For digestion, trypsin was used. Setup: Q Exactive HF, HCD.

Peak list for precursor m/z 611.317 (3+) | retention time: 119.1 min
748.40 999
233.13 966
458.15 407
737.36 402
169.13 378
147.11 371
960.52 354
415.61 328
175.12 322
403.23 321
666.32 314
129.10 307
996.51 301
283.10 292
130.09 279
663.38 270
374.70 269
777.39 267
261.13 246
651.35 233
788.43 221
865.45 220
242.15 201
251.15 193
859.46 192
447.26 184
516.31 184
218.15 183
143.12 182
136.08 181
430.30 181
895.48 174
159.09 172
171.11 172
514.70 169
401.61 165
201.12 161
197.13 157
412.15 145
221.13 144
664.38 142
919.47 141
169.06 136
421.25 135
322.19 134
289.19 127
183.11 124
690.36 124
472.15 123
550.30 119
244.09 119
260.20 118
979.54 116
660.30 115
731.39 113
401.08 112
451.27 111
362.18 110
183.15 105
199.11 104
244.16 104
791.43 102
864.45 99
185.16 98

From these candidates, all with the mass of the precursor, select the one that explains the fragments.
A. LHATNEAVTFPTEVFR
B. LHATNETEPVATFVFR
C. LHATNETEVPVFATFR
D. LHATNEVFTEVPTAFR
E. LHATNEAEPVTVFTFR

A. b and y ions matched: 12 for A, 5 for B, 4 for C, 4 for D and 5 for E.

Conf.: almost certain
Labelled peaks: 175.12 [y1]; 421.25 [y3]; 550.30 [y4]; 651.35 [y5]; 748.40 [y6]; 374.70 [y6^2]; 895.48 [y7]; 996.51 [y8]; 251.15 [b2]; 322.19 [b3]; 666.32 [b6]; 737.36 [b7]; 919.47 [b9-H2O]